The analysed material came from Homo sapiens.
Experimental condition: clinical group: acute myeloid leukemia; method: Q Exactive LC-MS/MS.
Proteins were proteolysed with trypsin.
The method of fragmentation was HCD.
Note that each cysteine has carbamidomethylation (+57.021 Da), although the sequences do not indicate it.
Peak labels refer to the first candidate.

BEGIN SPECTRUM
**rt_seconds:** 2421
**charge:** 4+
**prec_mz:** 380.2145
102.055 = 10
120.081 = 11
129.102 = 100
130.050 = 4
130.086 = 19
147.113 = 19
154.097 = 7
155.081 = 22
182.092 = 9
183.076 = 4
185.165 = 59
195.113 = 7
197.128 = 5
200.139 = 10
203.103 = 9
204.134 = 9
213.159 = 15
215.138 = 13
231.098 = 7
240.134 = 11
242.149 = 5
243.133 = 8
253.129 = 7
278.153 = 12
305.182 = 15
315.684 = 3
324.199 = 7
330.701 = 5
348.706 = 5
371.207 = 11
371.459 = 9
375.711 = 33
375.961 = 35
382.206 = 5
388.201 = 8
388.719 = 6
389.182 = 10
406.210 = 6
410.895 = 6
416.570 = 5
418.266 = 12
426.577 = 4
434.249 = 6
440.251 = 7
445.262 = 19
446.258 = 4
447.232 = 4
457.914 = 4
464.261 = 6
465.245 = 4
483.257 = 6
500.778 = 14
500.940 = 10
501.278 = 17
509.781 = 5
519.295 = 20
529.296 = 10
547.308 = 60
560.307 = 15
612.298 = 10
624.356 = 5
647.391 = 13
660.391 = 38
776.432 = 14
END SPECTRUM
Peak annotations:
| m/z | ion |
|---|---|
| 147.11 | y1 |
| 278.15 | y2 |
| 406.21 | y3 |
| 519.30 | y4 |
| 647.39 | y5 |
| 324.20 | y5^2 |
| 776.43 | y6 |
| 388.72 | y6^2 |
| 445.26 | y7^2 |
| 509.78 | y8^2 |
| 560.31 | y9^2 |
| 624.36 | y10^2 |
| 416.57 | y10^3 |
| 440.25 | y11^3 |
| 457.91 | b12^3 |
| 129.10 | y1-18 |
| 130.09 | y1-17 |
| 388.20 | y3-18 |
| 389.18 | y3-17 |
| 315.68 | y5-17^2 |
| 500.78 | y8-18^2 |
| 182.09 | b2-18 |
| 183.08 | b2-17 |
| 253.13 | b3-18 |
| 382.21 | b4-17 |
| 483.26 | b5-17 |
| 612.30 | b6-17 |
| 375.71 | parent-18^4 |
| 375.96 | parent-17^4 |
| 102.06 | immonium E |
| 501.28 | y8-18^2 M+1 |
Sequence: QAAKTEIEKLQMK
Posterior probability: 0.99
Modified residues: none | Formula: C65H116N18O21S | Calculated mass: 1516.8283 Da | Precursor error: +0.4 ppm | Source protein: Proteasome subunit alpha type-3 (PSMA3, P25788) | Position in protein: 171-183 | Taxon: Homo sapiens